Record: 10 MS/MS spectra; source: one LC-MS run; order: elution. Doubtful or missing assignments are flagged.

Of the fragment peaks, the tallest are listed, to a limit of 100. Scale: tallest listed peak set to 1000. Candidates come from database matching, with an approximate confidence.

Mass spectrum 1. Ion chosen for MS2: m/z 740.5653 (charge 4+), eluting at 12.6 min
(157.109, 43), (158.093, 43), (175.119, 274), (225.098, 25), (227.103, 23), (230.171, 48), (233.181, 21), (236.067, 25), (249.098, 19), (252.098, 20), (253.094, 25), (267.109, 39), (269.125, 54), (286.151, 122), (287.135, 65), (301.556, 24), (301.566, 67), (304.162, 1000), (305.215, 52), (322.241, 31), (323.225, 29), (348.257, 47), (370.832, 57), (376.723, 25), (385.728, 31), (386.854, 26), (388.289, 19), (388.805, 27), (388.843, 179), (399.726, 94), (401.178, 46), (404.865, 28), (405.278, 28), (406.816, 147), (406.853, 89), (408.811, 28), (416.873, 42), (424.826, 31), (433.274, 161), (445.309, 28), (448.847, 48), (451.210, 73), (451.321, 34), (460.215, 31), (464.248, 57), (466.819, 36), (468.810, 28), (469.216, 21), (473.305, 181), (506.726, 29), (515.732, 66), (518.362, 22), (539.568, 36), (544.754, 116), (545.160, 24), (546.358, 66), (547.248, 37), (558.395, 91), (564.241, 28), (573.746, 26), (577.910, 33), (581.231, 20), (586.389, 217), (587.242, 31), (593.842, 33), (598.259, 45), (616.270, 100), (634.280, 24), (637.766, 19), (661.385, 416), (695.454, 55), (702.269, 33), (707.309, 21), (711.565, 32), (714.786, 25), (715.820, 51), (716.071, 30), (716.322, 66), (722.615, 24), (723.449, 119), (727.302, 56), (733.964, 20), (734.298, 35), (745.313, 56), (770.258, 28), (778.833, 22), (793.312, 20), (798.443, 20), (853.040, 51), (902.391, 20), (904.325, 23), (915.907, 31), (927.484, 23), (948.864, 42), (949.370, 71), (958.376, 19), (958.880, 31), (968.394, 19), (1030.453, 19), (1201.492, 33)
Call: (tmtpro)-QLDHESDDADREDEERS(ph)QDER picked at isotope +1
Probability correct: 95%
Bond coverage: 10 of 20 | Species: Mus musculus
Peaks accounted for: 304.162 -> y2+ | 661.385 -> b3+ | 175.119 -> y1+ | 433.274 -> b1+ | 286.151 -> y2-H2O+ | 616.270 -> y5-H3PO4+ | 399.726 -> b4++ | 451.210 -> y7-H3PO4++ | 515.732 -> y8-H3PO4++ | 546.358 -> b2+ | 716.322 -> b10++ iso1 | 287.135 -> y2-NH3+ | 464.248 -> b5++ | 305.215 -> intact tag | 715.820 -> b10++ | 401.178 -> y3-H2O+ | 157.109 -> y1-H2O+ | 158.093 -> y1-NH3+ | 267.109 -> int(HE) | 547.248 -> y4+ | 915.907 -> b13++ | 405.278 -> a1+ | 253.094 -> int(DH) | 225.098 -> int(DH-CO) | 927.484 -> b5+ | 518.362 -> a2+ | 707.309 -> b10-NH3++ | 798.443 -> b4+ | 1030.453 -> y8-H3PO4+ | 637.766 -> y10-H3PO4++ | 249.098 -> int(HE-H2O)

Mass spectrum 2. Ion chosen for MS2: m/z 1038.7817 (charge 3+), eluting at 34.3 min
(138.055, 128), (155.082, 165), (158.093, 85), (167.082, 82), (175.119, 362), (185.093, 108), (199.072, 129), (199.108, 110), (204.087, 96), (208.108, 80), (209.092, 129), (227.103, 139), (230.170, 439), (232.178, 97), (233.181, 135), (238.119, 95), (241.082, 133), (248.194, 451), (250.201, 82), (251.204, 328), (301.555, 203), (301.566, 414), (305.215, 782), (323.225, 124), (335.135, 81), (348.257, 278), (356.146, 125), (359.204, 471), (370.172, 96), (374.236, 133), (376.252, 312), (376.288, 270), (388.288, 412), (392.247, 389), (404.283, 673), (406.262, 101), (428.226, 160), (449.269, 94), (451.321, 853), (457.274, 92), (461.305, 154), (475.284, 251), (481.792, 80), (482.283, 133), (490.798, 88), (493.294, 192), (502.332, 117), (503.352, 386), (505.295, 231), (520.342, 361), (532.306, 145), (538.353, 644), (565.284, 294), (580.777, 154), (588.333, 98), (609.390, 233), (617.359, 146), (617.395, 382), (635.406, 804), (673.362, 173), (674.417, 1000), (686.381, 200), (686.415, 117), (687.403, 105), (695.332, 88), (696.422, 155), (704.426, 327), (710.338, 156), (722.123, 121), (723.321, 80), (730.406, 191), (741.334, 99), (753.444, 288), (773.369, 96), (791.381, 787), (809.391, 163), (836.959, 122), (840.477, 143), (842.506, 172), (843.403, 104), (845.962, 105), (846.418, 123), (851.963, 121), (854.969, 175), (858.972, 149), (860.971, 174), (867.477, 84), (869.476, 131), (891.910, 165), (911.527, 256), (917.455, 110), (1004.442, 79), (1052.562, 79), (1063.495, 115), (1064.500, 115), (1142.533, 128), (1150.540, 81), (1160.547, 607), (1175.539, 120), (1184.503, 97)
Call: (tmtpro)-VVNGPAS(ph)PSESTSEEPGSQPEHS(ph)PSR picked at isotope +1
Probability correct: 80%
Peaks accounted for: 674.417 -> b4+ | 791.381 -> y7-H3PO4+ | 305.215 -> intact tag | 404.283 -> b1+ | 1160.547 -> y11-H3PO4+ | 359.204 -> y3+ | 503.352 -> b2+ | 617.395 -> b3+ | 175.119 -> y1+ | 565.284 -> y5-H3PO4+ | 376.288 -> a1+ | 911.527 -> b7-H3PO4+ | 842.506 -> b6+ | 428.226 -> y4-H3PO4+ | 580.777 -> y11-H3PO4++ | 356.146 -> int(EEP) | 1064.500 -> y10-H3PO4+ iso1 | 1063.495 -> y10-H3PO4+ | 370.172 -> int(PGSQ) | 158.093 -> y1-NH3+

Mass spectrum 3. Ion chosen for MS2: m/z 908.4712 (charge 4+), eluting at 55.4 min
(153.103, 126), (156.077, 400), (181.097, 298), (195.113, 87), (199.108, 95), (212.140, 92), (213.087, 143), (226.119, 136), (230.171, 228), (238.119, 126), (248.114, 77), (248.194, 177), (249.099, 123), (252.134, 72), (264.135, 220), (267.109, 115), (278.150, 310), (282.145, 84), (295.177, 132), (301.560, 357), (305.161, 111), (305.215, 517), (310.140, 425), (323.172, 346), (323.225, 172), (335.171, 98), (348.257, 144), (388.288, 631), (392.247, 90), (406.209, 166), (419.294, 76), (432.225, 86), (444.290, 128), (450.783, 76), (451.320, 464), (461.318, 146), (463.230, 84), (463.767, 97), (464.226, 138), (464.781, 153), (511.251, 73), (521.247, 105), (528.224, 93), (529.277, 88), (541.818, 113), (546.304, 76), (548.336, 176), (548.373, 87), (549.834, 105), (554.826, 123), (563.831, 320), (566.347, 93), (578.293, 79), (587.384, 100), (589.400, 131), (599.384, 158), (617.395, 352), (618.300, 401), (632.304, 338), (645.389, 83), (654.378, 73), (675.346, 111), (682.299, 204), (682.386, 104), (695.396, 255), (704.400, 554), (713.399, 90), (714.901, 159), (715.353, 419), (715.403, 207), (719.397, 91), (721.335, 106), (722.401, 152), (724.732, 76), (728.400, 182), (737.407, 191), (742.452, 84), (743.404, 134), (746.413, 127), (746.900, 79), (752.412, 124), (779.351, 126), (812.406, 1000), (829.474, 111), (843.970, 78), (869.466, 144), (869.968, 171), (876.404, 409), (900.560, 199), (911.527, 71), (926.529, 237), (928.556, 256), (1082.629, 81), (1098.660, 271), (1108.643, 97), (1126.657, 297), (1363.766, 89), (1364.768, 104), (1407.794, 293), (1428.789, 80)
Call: (tmtpro)-RPTTPAPTPTT(ph)PPQPPDPSK(tmtpro)PPPGPM(ox)QH picked at isotope +2
Probability correct: 70%
Runners-up: (tmtpro)-RPTTPAPTPT(ph)TPPQPPDPSK(tmtpro)PPPGPM(ox)QH picked at isotope +2 (confidence 15%)
The fragments leave the site open.
Species: Mus musculus
Peaks accounted for for the leading candidate: 812.406 -> y8-CH4SO+ | 704.400 -> b11-H3PO4++ | 305.215 -> intact tag | 310.140 -> int(PPD) | 715.353 -> y7-CH4SO+ | 876.404 -> y8+ | 618.300 -> y6-CH4SO+ | 156.077 -> y1+ | 617.395 -> int(PSK(tmtpro)) | 323.172 -> int(PPQ) | 632.304 -> int(PPQPPD) | 563.831 -> b8++ | 1126.657 -> b8+ | 1407.794 -> b11-H3PO4+ | 1098.660 -> a8+ | 928.556 -> b6+ | 926.529 -> int(PPDPSK(tmtpro)) | 715.403 -> y11-CH4SO++ iso1 | 682.299 -> y6+ | 900.560 -> a6+ | 714.901 -> y11-CH4SO++ | 599.384 -> int(PSK(tmtpro)-H2O) | 464.781 -> b6++ | 461.318 -> b1+ | 464.226 -> y4-CH4SO+ | 779.351 -> y7+ | 554.826 -> b8-H2O++ | 267.109 -> y2-NH3+ | 829.474 -> int(PDPSK(tmtpro)) | 521.247 -> y5-CH4SO+ | 1108.643 -> b8-H2O+ | 528.224 -> y4+ | 742.452 -> b4-H2O+ | 1428.789 -> y11-CH4SO+ | 746.900 -> y11++ | 252.134 -> int(PPG) | 911.527 -> b6-NH3+

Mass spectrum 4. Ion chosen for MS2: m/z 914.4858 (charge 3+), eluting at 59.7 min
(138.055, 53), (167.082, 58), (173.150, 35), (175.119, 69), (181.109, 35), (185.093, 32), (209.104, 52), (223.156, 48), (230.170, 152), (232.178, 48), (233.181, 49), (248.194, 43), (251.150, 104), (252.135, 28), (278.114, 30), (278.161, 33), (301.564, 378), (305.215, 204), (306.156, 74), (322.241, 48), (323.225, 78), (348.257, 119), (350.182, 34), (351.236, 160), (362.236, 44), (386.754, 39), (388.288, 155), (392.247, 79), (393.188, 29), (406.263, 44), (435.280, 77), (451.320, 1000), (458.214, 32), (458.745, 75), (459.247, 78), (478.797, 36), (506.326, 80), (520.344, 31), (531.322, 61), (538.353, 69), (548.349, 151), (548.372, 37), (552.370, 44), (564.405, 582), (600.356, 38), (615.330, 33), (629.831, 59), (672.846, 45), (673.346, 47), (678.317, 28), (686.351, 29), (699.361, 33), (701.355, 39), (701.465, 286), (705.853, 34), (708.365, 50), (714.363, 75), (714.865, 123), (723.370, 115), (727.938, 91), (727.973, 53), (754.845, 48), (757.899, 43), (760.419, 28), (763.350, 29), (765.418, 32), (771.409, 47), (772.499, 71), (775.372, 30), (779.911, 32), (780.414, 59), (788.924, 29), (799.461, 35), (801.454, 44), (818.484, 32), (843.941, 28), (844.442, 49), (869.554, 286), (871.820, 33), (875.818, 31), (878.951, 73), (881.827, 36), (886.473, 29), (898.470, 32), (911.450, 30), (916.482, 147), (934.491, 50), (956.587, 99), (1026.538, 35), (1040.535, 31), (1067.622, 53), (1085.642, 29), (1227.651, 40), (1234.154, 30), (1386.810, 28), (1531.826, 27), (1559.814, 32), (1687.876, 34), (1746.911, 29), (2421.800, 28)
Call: (tmtpro)-SRPSS(ph)DLNNSTLQSPAHLK(tmtpro) picked at isotope +1
Probability correct: 65%
Runners-up: (tmtpro)-SRPS(ph)SDLNNSTLQSPAHLK(tmtpro) picked at isotope +1 (confidence 30%)
The fragments leave the site open.
Species: Mus musculus
Peaks accounted for for the leading candidate: 451.320 -> y1+ | 564.405 -> y2+ | 869.554 -> y5+ | 701.465 -> y3+ | 305.215 -> intact tag | 351.236 -> y3++ | 548.349 -> b2+ | 916.482 -> b6-H3PO4+ | 723.370 -> b11-H3PO4++ | 251.150 -> int(HL) | 956.587 -> y6+ | 392.247 -> b1+ | 459.247 -> b6-H3PO4++ iso1 | 435.280 -> y5++ | 458.745 -> b6-H3PO4++ | 306.156 -> int(PAH) | 772.499 -> y4+ | 531.322 -> b2-NH3+ | 780.414 -> b12-H3PO4++ iso1 | 167.082 -> int(PS-H2O) | 1067.622 -> y7-NH3+ | 209.104 -> int(AH) | 844.442 -> b13-H3PO4++ iso1 | 223.156 -> int(HL-CO) | 673.346 -> b10-H3PO4++ iso1 | 672.846 -> b10-H3PO4++ | 801.454 -> b5-H3PO4+ | 386.754 -> y4++ | 478.797 -> y6++ | 181.109 -> int(AH-CO) | 185.093 -> int(PS) | 779.911 -> b12-H3PO4++ | 393.188 -> int(SPAH) | 763.350 -> b11-H2O++ | 843.941 -> b13-H3PO4++ | 678.317 -> b9++

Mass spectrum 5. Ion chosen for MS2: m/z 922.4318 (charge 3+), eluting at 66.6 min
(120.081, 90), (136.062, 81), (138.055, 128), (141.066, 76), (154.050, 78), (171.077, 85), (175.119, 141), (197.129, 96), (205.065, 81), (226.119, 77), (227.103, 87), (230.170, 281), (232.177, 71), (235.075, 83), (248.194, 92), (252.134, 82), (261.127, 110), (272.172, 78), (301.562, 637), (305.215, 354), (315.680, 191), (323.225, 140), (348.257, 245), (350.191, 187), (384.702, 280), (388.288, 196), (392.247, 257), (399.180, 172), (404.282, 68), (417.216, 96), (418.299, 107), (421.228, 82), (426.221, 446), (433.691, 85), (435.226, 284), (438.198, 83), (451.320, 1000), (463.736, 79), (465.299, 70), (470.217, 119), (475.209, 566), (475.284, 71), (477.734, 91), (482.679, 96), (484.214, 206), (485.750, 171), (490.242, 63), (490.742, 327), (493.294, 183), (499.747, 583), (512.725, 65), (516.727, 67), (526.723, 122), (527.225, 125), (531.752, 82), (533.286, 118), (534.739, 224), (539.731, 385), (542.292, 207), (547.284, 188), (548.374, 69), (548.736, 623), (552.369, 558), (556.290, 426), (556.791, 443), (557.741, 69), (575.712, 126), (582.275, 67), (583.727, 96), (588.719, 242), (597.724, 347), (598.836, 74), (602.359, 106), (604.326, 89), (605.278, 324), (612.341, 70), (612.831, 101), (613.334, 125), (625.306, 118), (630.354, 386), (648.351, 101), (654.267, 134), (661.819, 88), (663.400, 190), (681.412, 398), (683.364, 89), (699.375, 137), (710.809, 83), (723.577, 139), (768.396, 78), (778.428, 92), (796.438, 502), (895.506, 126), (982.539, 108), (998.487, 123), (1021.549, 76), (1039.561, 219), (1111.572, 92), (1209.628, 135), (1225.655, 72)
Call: (tmtpro)-STHS(ph)S(ph)TELLASM(ox)GSVDETK(tmtpro) picked at isotope +1
Probability correct: 95%
Bond coverage: 15 of 18 | Species: Mus musculus
Peaks accounted for: 451.320 -> y1+ | 548.736 -> b7-H3PO4++ | 552.369 -> y2+ | 796.438 -> y4+ | 681.412 -> y3+ | 630.354 -> b3+ | 305.215 -> intact tag | 597.724 -> b7++ | 605.278 -> b8-H3PO4++ | 392.247 -> b1+ | 588.719 -> b7-H2O++ | 1039.561 -> y7+ | 484.214 -> b6-H3PO4++ | 315.680 -> b3++ | 663.400 -> y3-H2O+ | 350.191 -> b4-H3PO4++ | 493.294 -> b2+ | 399.180 -> b4++ | 699.375 -> b4-H3PO4+ | 1209.628 -> y9-CH4SO+ | 654.267 -> b8++ | 895.506 -> y5+ | 982.539 -> y6+ | 602.359 -> a3+ | 482.679 -> b5++ | 778.428 -> y4-H2O+ | 661.819 -> b9-H3PO4++ | 433.691 -> b5-H3PO4++ | 710.809 -> b9++ | 1021.549 -> y7-H2O+ | 475.284 -> b2-H2O+ | 612.341 -> b3-H2O+ | 465.299 -> a2+

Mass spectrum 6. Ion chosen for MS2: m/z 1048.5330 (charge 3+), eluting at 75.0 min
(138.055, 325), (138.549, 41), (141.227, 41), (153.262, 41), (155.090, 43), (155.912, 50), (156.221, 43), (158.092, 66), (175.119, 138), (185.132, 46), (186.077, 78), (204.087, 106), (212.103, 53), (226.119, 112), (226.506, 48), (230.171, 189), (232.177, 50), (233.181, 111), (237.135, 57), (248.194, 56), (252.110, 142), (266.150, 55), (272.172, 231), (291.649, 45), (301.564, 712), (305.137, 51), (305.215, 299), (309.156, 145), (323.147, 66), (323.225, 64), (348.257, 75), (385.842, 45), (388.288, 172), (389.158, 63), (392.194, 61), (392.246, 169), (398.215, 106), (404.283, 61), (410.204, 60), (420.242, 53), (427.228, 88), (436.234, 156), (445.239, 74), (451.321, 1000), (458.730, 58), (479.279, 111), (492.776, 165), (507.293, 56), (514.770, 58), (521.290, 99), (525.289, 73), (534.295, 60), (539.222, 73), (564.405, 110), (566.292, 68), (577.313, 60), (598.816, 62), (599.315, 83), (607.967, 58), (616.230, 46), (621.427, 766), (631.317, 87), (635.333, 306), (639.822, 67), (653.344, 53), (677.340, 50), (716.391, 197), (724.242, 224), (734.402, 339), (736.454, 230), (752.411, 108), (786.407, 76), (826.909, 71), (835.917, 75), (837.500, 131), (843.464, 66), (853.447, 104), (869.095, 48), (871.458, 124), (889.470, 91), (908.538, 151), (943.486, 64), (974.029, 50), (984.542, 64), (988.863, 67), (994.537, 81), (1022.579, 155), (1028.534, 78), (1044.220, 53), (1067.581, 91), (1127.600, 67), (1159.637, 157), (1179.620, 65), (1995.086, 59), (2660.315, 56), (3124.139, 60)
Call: (tmtpro)-SSSSVHLM(ox)EPQT(ph)TVVHNATDGIK(tmtpro) picked at isotope +1
Probability correct: 50%
Runners-up: (tmtpro)-SSSSVHLM(ox)EPQTT(ph)VVHNATDGIK(tmtpro) picked at isotope +1 (confidence 45%)
The fragments leave the site open.
Species: Mus musculus
Peaks accounted for for the leading candidate: 451.321 -> y1+ | 621.427 -> y3+ | 734.402 -> b5-H2O+ | 635.333 -> b4-H2O+ | 305.215 -> intact tag | 736.454 -> y4+ | 392.246 -> b1+ | 492.776 -> b7-H2O++ | 1159.637 -> y8+ | 436.234 -> b6-H2O++ | 1022.579 -> y7+ | 908.538 -> y6+ | 252.110 -> int(HN) | 837.500 -> y5+ | 871.458 -> b6-H2O+ | 226.119 -> int(PQ) | 479.279 -> b2+ | 564.405 -> y2+ | 752.411 -> b5+ | 889.470 -> b6+ | 445.239 -> b6++ | 566.292 -> b8-H2O++ | 639.822 -> b9++ | 323.147 -> int(HNA) | 984.542 -> b7-H2O+ | 943.486 -> b15-H3PO4++ | 237.135 -> int(VH) | 653.344 -> b4+

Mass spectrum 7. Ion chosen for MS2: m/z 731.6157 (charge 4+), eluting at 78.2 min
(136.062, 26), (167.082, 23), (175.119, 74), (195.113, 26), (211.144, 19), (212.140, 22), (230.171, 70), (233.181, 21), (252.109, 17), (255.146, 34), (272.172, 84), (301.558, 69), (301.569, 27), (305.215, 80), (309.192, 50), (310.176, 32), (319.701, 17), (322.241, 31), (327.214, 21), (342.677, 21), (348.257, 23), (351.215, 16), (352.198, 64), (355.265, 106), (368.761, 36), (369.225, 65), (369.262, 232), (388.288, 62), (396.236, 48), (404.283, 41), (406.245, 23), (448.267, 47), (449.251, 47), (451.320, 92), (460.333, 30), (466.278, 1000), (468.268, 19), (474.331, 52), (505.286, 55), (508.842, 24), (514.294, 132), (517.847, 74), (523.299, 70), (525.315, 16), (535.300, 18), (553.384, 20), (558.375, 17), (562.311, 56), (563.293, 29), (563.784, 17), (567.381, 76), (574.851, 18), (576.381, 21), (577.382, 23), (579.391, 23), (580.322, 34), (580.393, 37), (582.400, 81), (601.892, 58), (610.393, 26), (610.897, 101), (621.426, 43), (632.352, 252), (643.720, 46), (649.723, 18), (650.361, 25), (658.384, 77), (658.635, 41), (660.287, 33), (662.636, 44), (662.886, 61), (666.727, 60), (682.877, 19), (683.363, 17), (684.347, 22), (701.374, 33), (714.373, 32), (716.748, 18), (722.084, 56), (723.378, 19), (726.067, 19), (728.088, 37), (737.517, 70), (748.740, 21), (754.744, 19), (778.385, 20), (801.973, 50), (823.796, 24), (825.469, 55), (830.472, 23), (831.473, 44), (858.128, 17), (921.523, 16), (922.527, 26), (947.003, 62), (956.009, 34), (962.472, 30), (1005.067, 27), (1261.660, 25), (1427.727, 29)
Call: (tmtpro)-K(tmtpro)PLSVS(ph)PSTDGLRS(ph)PS(ph)PPPR
Probability correct: 25%
Runners-up: (tmtpro)-K(tmtpro)PLSVS(ph)PS(ph)TDGLRSPS(ph)PPPR (confidence 25%); (tmtpro)-K(tmtpro)PLS(ph)VS(ph)PSTDGLRSPS(ph)PPPR (confidence 10%); (tmtpro)-K(tmtpro)PLSVS(ph)PST(ph)DGLRSPS(ph)PPPR (confidence 5%)
The fragments leave the site open.
Peaks accounted for for the leading candidate: 466.278 -> y4+ | 632.352 -> y6-H3PO4+ | 369.262 -> b1++ | 272.172 -> y2+ | 305.215 -> intact tag | 567.381 -> b5++ | 517.847 -> b4++ | 175.119 -> y1+ | 737.517 -> b1+ | 369.225 -> y3+ | 352.198 -> y3-NH3+ | 601.892 -> b6-H3PO4++ | 474.331 -> b3++ | 801.973 -> b10-H3PO4++ | 448.267 -> y4-H2O+ | 449.251 -> y4-NH3+ | 255.146 -> y2-NH3+ | 1005.067 -> b13-H2O++ | 195.113 -> int(PP) | 508.842 -> b4-H2O++ | 327.214 -> int(GLR) | 211.144 -> int(PL) | 535.300 -> y5-H3PO4+ | 558.375 -> b5-H2O++ | 351.215 -> y3-H2O+

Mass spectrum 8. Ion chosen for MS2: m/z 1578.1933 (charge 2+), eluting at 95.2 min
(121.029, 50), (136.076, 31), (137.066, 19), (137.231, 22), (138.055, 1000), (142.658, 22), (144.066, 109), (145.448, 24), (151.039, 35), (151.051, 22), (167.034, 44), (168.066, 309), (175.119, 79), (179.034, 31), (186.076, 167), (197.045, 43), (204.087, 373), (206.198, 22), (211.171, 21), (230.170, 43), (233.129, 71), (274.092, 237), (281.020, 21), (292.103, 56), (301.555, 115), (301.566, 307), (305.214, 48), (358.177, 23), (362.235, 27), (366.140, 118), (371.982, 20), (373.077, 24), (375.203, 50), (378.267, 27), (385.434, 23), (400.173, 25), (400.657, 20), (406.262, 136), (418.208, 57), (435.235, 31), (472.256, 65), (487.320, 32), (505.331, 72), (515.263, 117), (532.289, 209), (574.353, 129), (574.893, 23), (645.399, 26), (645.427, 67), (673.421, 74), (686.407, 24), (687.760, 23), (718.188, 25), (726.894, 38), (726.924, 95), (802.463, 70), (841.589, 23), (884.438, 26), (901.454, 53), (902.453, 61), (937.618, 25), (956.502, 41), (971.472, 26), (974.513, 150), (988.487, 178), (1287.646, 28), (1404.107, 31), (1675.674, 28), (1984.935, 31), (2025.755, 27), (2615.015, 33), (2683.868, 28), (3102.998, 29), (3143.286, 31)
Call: (tmtpro)-TVS(ph)VEGDAPGSDLS(ph)TAVDSPGSQPPYR picked at isotope +2
Probability correct: 35%
Runners-up: (tmtpro)-TVS(ph)VEGDAPGSDLST(ph)AVDSPGSQPPYR picked at isotope +2 (confidence 30%); (tmtpro)-TVS(ph)VEGDAPGS(ph)DLSTAVDSPGSQPPYR picked at isotope +2 (confidence 25%)
The fragments leave the site open.
Species: Mus musculus
Peaks accounted for for the leading candidate: 532.289 -> y4+ | 988.487 -> y9+ | 974.513 -> b7-H3PO4+ | 406.262 -> b1+ | 574.353 -> b3-H3PO4+ | 366.140 -> int(VS(ph)V) | 515.263 -> y4-NH3+ | 175.119 -> y1+ | 673.421 -> b4-H3PO4+ | 505.331 -> b2+ | 802.463 -> b5-H3PO4+ | 902.453 -> y8+ iso1 | 418.208 -> y3-NH3+ | 901.454 -> y8+ | 305.214 -> intact tag | 487.320 -> b2-H2O+ | 136.076 -> imm(Y) | 435.235 -> y3+ | 378.267 -> a1+ | 358.177 -> int(PPY)

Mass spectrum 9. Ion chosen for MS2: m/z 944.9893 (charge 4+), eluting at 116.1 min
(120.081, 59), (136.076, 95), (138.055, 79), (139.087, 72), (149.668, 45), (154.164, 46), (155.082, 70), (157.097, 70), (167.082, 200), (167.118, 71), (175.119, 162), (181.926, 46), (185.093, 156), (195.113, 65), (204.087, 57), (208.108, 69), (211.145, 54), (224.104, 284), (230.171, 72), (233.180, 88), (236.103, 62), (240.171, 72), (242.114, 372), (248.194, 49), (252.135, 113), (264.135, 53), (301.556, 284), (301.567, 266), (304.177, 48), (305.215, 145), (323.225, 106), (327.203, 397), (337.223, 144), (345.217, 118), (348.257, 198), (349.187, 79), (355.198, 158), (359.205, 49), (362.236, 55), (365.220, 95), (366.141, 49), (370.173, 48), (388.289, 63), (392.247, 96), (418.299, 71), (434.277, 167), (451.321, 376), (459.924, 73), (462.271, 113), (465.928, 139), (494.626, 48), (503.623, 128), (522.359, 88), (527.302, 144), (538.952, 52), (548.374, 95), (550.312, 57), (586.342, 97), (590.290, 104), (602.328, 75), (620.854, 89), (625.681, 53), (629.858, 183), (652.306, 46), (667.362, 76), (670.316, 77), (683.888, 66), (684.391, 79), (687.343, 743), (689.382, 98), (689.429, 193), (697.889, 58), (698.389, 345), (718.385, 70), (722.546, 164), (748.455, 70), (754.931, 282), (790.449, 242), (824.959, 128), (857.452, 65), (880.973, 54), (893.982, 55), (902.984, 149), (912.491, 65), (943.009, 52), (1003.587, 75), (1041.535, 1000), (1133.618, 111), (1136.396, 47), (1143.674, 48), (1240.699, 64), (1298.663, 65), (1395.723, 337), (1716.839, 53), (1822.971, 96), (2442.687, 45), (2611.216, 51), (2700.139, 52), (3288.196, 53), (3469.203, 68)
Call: (tmtpro)-RLN(deam)NLSPASHLAS(ph)SSPPPGLPSGLPSGLPSGSPSR
Probability correct: 90%
Bond coverage: 16 of 34 | Species: Mus musculus
Peaks accounted for: 1041.535 -> y11+ | 687.343 -> y7+ | 242.114 -> int(PSG) | 698.389 -> b10++ | 1395.723 -> y15+ | 224.104 -> int(PSG-H2O) | 754.931 -> b11++ | 790.449 -> b12++ | 167.082 -> int(SP-H2O) | 689.429 -> b3+ | 629.858 -> b9++ | 175.119 -> y1+ | 355.198 -> int(GLPS) | 185.093 -> int(SP) | 305.215 -> intact tag | 527.302 -> b12+++ | 465.928 -> b10+++ | 503.623 -> b11+++ | 824.959 -> b13-H3PO4++ | 345.217 -> b3++ | 252.135 -> y5++ | 462.271 -> int(PPPGL) | 590.290 -> y6+ | 689.382 -> b10-H2O++ | 586.342 -> b8++ | 1822.971 -> b15-H3PO4+ | 365.220 -> int(PPGL) | 620.854 -> b9-H2O++ | 349.187 -> int(PPPG) | 670.316 -> y7-NH3+ | 1003.587 -> b6+ | 167.118 -> int(PP-CO) | 157.097 -> int(SP-CO) | 155.082 -> int(PG) | 857.452 -> y9+ | 1298.663 -> y14+ | 195.113 -> int(PP) | 1240.699 -> b9-H2O+ | 211.145 -> int(LP) | 359.205 -> y3+

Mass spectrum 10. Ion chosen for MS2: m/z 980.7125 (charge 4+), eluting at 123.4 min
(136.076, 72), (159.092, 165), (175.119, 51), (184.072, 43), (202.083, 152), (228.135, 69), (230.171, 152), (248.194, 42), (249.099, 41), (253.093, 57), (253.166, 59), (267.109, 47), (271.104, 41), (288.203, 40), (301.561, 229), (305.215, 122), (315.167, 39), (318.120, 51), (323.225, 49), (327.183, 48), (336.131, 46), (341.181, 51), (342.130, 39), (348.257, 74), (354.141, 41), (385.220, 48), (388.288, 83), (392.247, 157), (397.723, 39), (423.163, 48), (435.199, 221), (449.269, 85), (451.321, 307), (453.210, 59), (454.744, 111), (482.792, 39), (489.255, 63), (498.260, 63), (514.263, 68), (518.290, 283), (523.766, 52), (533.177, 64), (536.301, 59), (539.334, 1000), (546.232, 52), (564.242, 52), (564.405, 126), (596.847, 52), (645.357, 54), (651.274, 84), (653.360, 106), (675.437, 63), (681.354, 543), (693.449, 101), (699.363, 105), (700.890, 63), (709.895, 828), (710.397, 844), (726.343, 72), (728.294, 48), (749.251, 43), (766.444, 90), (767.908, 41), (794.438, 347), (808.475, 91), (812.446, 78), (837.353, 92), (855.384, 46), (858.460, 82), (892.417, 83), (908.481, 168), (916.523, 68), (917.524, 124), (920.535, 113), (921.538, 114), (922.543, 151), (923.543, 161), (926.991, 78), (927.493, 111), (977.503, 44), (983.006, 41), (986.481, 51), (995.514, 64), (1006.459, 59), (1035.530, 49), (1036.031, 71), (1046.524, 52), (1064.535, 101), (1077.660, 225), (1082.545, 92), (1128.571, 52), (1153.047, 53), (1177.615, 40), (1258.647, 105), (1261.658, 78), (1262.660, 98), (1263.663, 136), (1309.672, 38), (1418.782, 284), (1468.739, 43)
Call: (tmtpro)-SGS(ph)YLNSSINSAWSEHS(ph)LDPEDIRDELK(tmtpro) picked at isotope +2
Probability correct: 95%
Bond coverage: 12 of 27 | Species: Mus musculus
Peaks accounted for: 539.334 -> y6++ | 710.397 -> y9++ iso1 | 709.895 -> y9++ | 681.354 -> b4-H3PO4+ | 794.438 -> b5-H3PO4+ | 451.321 -> y1+ | 1418.782 -> y9+ | 518.290 -> b3-H3PO4+ | 1077.660 -> y6+ | 908.481 -> b6-H3PO4+ | 159.092 -> imm(W) | 392.247 -> b1+ | 202.083 -> int(NS) | 564.405 -> y2+ | 305.215 -> intact tag | 927.493 -> y13-H3PO4++ iso1 | 693.449 -> y3+ | 1082.545 -> b8-H3PO4+ | 808.475 -> y4+ | 449.269 -> b2+ | 892.417 -> b5+ | 858.460 -> y12-H3PO4++ | 926.991 -> y13-H3PO4++ | 726.343 -> int(PEDIRD) | 136.076 -> imm(Y) | 228.135 -> int(LN) | 514.263 -> int(EDIR) | 533.177 -> int(HS(ph)LD) | 995.514 -> b7-H3PO4+ | 700.890 -> y9-H2O++ | 675.437 -> y3-H2O+ | 1006.459 -> b6+ | 596.847 -> y7++ | 385.220 -> int(DIR) | 267.109 -> int(EH) | 336.131 -> int(SEH-H2O) | 184.072 -> int(NS-H2O) | 249.099 -> int(EH-H2O) | 354.141 -> int(SEH) | 342.130 -> int(DPE) | 482.792 -> y5++ | 315.167 -> int(LNS) | 1309.672 -> b10-H3PO4+

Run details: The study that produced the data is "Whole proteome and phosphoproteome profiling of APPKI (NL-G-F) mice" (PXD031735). Species: Mus musculus. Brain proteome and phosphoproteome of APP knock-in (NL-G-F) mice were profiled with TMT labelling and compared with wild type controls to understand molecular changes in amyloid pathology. Sample details: material: brain. For digestion, trypsin was used. Mass spectrometer: Q Exactive HF. Fragmentation method: HCD.